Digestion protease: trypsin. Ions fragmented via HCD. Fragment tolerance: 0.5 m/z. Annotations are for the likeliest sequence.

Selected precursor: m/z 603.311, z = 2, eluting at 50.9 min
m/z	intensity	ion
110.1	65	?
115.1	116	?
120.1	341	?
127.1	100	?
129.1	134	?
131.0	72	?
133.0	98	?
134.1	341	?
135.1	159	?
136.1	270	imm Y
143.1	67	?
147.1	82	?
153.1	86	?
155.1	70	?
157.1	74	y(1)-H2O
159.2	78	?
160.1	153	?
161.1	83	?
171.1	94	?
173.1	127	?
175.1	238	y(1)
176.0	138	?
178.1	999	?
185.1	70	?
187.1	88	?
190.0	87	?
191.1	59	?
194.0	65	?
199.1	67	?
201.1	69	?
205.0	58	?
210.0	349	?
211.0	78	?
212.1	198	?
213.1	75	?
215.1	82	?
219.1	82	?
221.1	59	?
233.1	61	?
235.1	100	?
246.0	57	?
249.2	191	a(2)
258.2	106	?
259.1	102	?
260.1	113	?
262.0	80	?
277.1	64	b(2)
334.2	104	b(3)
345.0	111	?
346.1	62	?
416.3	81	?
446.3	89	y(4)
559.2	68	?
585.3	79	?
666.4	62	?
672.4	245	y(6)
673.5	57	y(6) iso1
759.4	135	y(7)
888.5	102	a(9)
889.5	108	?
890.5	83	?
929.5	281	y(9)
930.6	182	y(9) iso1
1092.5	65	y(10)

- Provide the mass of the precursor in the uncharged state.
  1204.607 Da. Working: subtract the proton mass 1.00728 from the m/z, then multiply by 2.

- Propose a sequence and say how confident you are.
  IYGLSPEGVDR (prob. 99%)

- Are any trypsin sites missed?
  None were missed.

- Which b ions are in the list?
  b2 and b3.

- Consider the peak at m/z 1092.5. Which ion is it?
  m/z 1092.5 is labelled y(10), which refers to the last 10 residues (YGLSPEGVDR), charge 1+.